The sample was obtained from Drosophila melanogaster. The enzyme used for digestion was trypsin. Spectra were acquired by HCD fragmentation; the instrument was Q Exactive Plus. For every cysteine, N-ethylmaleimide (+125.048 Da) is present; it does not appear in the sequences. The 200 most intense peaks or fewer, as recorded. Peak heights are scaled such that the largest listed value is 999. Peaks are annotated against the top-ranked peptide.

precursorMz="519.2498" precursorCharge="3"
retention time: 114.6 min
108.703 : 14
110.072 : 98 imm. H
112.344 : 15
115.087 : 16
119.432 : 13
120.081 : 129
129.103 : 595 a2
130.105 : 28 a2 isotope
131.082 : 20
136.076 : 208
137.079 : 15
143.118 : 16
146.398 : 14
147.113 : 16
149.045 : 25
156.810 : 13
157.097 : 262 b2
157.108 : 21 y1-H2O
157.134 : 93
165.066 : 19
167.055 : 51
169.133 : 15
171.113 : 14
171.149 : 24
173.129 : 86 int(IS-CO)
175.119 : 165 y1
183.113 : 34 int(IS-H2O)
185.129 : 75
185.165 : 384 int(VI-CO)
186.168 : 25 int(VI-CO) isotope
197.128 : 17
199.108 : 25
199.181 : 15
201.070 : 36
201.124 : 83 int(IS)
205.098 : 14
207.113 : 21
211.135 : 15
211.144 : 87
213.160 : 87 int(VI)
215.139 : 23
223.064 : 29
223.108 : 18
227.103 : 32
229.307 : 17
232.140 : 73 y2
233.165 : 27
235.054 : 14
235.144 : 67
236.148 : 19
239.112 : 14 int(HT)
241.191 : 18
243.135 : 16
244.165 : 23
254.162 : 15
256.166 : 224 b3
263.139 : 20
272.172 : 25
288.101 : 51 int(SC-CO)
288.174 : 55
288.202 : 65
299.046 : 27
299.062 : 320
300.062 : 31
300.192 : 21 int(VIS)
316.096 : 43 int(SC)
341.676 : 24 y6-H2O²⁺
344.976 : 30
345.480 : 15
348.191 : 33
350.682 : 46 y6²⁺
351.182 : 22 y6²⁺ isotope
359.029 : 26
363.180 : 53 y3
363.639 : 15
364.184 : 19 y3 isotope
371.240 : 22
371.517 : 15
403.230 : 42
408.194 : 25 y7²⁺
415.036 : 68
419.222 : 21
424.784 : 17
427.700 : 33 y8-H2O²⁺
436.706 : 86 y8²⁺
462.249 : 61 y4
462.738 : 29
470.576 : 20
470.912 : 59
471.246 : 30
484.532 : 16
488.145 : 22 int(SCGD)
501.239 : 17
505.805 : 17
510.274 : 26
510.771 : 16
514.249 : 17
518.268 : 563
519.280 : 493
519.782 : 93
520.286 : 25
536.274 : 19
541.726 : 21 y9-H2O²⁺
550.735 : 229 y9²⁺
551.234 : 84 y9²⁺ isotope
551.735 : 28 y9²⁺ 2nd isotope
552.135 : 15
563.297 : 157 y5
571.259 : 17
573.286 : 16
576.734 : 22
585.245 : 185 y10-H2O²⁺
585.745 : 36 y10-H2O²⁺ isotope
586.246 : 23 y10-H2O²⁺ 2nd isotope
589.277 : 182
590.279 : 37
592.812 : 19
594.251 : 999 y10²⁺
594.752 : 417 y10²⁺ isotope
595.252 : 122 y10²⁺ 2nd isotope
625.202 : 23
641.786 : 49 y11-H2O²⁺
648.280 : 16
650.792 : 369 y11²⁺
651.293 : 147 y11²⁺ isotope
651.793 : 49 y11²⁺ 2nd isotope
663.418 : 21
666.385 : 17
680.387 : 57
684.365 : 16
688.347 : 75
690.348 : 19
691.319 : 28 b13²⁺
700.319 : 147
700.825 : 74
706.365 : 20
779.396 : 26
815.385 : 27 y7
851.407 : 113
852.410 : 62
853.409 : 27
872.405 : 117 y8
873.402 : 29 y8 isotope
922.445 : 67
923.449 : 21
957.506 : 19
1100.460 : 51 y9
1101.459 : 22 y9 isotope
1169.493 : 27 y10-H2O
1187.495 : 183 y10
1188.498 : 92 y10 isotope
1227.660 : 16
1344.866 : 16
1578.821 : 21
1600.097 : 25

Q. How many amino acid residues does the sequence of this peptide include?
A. It contains 14 residues.

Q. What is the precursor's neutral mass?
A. Result 1554.728 Da; calc: (m/z − 1.00728) × 3.

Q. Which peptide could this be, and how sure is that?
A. GVVISCGDHTVMGR (0.99)